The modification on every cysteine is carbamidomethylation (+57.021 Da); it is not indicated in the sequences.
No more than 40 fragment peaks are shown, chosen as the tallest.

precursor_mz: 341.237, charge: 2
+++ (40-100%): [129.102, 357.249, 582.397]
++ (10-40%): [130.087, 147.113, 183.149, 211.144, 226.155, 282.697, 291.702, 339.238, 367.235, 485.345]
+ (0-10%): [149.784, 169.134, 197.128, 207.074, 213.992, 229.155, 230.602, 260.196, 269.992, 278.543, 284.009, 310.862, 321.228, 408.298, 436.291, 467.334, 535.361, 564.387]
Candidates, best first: {"VPKPIK": "50%", "VPKPLK": "50%"}
I/L variants: identical fragment masses.
Peak labels (first sequence):
- y1, 147.113
- y2, 260.196
- y3, 357.249
- y4, 485.345
- y5, 582.397
- y5^2, 291.702
- b2, 197.128
- b5, 535.361
- y1-18, 129.102
- y1-17, 130.087
- y3-18, 339.238
- y4-18, 467.334
- a2, 169.134
- int PI-28, 183.149
- int PI, 211.144
- int PK, 226.155
- int PKPI, 436.291

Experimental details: The sample analysed here came from Homo sapiens. Protein cleavage by trypsin. Fragmentation = HCD.